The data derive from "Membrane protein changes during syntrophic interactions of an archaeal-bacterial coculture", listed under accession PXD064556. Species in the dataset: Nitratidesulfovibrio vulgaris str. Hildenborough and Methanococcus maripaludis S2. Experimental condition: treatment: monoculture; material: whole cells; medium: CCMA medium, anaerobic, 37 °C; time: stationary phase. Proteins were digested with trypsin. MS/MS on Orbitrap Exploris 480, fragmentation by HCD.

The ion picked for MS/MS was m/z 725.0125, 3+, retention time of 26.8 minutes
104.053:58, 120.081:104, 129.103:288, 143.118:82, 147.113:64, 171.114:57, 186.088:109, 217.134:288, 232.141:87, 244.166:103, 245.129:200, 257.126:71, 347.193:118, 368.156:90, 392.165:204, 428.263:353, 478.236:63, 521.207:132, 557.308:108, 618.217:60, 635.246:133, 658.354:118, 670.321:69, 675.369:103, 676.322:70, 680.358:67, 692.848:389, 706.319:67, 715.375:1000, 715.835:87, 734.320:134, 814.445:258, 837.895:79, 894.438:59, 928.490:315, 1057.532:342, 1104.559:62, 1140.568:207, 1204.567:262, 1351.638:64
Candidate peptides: {"EAGQLFEFM(+15.99)NSEVSSEKPK": "fairly high"}
Mods: oxidation on M9
Chemical formula: C94H145N23O34S
Mass error: +5.1 ppm
Matched intensity: 15%
Bond coverage: 6 of 18
Protein: Ornithine cyclodeaminase (MMP1218, Q6LXX7)
Protein's organism: Methanococcus maripaludis
Observed mass: 2172.016 Da
Peak assignments:
104.053:58 immonium M, 120.081:104 immonium F, 129.103:288 y1-H2O, 143.118:82 unknown, 147.113:64 y1, 171.114:57 unknown, 186.088:109 unknown, 217.134:288 unknown, 232.141:87 unknown, 244.166:103 y2, 245.129:200 unknown, 257.126:71 unknown, 347.193:118 unknown, 368.156:90 b4-H2O, 392.165:204 unknown, 428.263:353 unknown, 478.236:63 unknown, 521.207:132 unknown, 557.308:108 unknown, 618.217:60 unknown, 635.246:133 unknown, 658.354:118 unknown, 670.321:69 unknown, 675.369:103 y6, 676.322:70 unknown, 680.358:67 unknown, 692.848:389 unknown, 706.319:67 unknown, 715.375:1000 unknown, 715.835:87 unknown, 734.320:134 unknown, 814.445:258 unknown, 837.895:79 y14²⁺, 894.438:59 y15²⁺, 928.490:315 unknown, 1057.532:342 unknown, 1104.559:62 y10, 1140.568:207 unknown, 1204.567:262 unknown, 1351.638:64 unknown